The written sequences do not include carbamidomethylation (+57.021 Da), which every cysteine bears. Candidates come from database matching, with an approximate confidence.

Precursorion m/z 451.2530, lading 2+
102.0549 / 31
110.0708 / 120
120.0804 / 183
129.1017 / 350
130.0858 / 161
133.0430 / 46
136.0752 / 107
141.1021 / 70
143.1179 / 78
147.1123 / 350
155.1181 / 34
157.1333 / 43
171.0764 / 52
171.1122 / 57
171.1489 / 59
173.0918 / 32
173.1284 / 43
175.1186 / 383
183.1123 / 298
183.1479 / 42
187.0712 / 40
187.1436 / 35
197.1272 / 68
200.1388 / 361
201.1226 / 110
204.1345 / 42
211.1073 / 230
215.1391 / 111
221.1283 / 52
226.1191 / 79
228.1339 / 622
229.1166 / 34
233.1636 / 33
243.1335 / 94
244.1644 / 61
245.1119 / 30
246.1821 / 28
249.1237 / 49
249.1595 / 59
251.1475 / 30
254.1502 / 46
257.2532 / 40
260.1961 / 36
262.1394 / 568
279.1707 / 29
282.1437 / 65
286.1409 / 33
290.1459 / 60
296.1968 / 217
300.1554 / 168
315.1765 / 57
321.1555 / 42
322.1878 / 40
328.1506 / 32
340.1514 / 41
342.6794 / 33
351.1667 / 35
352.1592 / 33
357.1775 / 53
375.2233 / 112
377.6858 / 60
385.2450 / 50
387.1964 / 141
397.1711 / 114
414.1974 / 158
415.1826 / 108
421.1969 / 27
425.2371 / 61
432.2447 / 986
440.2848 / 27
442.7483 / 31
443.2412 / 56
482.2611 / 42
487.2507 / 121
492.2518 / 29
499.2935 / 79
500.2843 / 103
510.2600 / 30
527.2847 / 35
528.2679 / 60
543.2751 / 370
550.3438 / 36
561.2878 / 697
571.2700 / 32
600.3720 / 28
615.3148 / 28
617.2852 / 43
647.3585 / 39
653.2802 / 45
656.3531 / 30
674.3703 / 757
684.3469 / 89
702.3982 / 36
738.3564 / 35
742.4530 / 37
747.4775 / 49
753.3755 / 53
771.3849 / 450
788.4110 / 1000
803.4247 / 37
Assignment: INIEGLDK
P(correct): 0.99
Molecular formula: C39H68N10O14
Mass error: -0.2 ppm
Share of listed intensity explained: 65%
Bonds covered: 7 of 7
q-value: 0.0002
Peak assignments:
102.0549,imm. E
129.1017,y(1)-H2O
130.0858,y(1)-NH3
143.1179,internal-GL-CO
147.1123,y(1)
171.1122,internal-GL
187.0712,internal-EG
200.1388,a(2)
201.1226,internal-LD-CO
211.1073,b(2)-NH3
215.1391,internal-IE-CO
228.1339,b(2)
229.1166,internal-LD
243.1335,internal-IE
245.1119,y(2)-NH3
262.1394,y(2)
282.1437,internal-IEG-H2O
286.1409,internal-GLD
300.1554,internal-IEG
357.1775,internal-NIE
375.2233,y(3)
414.1974,internal-NIEG
415.1826,internal-EGLD
432.2447,y(4)
510.2600,b(5)-NH3
527.2847,b(5)
543.2751,y(5)-H2O
561.2878,y(5)
674.3703,y(6)
771.3849,y(7)-NH3
788.4110,y(7)

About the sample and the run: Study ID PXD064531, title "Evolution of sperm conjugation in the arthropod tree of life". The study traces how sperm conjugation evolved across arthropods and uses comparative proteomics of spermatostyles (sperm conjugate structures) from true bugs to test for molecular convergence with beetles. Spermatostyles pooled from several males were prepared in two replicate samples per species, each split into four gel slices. Conditions of this sample: organism: Cuerna striata; material: spermatostyles (pooled from several males); extract: SDS-PAGE gel slice, in-gel tryptic digest; fraction: gel slice 2. The peptides result from digestion with trypsin. Spectrometer: Orbitrap Fusion Lumos.